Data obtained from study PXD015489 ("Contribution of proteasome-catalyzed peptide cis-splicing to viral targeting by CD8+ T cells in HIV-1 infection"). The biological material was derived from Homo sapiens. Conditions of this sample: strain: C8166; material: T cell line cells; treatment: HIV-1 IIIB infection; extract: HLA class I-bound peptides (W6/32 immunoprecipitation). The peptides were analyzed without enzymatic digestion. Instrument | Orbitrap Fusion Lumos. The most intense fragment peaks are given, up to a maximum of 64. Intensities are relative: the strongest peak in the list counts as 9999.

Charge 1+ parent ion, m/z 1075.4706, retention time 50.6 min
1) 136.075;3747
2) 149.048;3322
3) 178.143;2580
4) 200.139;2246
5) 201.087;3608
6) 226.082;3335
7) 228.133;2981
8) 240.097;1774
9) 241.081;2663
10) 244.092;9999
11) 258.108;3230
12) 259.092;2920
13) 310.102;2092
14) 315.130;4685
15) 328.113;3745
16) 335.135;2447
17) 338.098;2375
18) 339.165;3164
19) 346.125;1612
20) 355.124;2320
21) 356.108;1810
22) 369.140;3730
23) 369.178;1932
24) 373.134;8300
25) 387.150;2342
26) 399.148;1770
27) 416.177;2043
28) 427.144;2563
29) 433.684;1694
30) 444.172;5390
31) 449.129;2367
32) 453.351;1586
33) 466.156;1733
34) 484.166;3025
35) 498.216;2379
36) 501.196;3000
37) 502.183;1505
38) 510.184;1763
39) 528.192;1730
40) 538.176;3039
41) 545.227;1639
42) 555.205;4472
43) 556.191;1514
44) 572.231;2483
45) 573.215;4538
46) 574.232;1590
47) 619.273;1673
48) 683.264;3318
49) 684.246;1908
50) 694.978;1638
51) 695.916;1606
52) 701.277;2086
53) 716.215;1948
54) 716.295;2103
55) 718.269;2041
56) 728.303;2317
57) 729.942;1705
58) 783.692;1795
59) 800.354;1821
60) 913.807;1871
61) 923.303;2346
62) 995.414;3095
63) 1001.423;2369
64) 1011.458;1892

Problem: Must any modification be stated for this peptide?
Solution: No.

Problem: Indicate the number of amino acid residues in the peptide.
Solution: Length: 9 residues.

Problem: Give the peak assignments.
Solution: 201.087 (b2), 315.130 (b3), 355.124 (internal ENE-H2O), 369.140 (internal EEQ-H2O), 373.134 (internal ENE), 387.150 (internal EEQ), 416.177 (a4), 427.144 (b4-NH3), 444.172 (b4), 501.196 (internal NEEQ), 555.205 (b5-H2O), 556.191 (b5-NH3), 573.215 (b5), 683.264 (b6-H2O), 684.246 (b6-NH3), 701.277 (b6)

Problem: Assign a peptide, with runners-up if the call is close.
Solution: AENEEQVAW
Estimated confidence: 0.99

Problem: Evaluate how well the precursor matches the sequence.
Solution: The error is +1.4 ppm, given a calculated m/z of 1075.4691.

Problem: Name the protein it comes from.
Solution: tRNA (cytosine(72)-C(5))-methyltransferase NSUN6 (NSUN6, Q8TEA1), residues 378 to 386.

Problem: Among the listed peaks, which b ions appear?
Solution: b2, b3, b4, b5 and b6.

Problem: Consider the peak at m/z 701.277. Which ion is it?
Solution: You are looking at b6 at m/z 701.277, which corresponds to the first 6 residues (AENEEQ), charge 1+.